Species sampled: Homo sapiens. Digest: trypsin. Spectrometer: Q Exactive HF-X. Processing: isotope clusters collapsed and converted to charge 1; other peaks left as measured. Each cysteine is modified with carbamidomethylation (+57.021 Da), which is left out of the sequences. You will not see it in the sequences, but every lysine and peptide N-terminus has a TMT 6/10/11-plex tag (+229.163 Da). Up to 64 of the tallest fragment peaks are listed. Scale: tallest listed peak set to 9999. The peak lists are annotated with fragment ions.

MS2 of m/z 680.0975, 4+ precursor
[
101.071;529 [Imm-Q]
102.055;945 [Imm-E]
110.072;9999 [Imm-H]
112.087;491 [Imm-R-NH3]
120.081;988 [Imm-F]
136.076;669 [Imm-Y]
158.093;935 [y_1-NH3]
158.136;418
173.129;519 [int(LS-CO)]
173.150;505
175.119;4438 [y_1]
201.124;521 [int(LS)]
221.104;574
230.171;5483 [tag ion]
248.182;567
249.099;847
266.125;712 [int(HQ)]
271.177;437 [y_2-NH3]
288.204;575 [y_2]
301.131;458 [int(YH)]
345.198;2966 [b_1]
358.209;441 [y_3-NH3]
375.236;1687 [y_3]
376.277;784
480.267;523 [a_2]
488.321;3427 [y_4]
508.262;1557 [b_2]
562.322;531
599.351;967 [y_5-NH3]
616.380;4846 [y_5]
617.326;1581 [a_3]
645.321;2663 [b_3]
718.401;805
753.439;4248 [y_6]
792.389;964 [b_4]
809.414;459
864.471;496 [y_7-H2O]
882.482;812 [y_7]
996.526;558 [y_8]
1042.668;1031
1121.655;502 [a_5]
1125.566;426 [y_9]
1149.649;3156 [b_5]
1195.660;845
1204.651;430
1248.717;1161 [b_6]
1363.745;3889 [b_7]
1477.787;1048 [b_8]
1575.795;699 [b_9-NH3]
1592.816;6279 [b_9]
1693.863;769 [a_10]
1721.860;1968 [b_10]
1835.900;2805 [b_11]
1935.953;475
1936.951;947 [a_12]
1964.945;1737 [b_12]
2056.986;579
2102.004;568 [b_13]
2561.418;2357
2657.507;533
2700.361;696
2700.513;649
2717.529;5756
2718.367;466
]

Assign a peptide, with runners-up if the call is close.
#1 DYHFKVDNDENEHQLSLR, probability 0.99

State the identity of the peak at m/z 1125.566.
The ion y_9 accounts for m/z 1125.566: the last 9 residues (ENEHQLSLR), charge 1+.

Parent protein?
Nucleophosmin (NPM1, P06748), residues 28 to 45.